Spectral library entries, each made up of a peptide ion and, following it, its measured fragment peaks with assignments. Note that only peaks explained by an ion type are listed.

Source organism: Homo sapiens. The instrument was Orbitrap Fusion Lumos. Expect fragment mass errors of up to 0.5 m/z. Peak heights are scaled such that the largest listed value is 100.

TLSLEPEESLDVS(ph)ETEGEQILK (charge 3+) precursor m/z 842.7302
129.08=50 y1-H2O,147.11=55 y1,187.16=100 a2,215.19=47 b2,260.14=30 y2,
284.29=43 b3-H2O,302.20=34 b3,397.34=24 b4-H2O,501.26=40 y4,526.27=29 b5-H2O,
544.30=31 b5,558.47=36 y10-H3PO4++,687.49=50 y6,816.51=36 y7,917.50=39 y8,
943.40=68 y16++,986.59=26 b9,1115.58=55 y10-H3PO4,1214.70=37 b11 or y11-H3PO4
Estimated confidence: probable
Other contenders: TLSLEPEESLDVSET(ph)EGEQILK - unlikely

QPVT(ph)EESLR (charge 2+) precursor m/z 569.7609
157.10=3 y1-H2O,175.06=13 y1,288.21=26 y2,486.27=4 y4-H2O,504.30=100 y4,
505.24=2 y4 isotope,521.00=13 precursor-H3PO4++,537.39=6 b5-H3PO4,560.88=5 precursor-H2O++,747.45=10 b6-NH3,
753.44=2 b7-H3PO4,815.54=2 y7-H3PO4
Estimated confidence: probable
Other contenders: QPVT(ph)ESELR - unlikely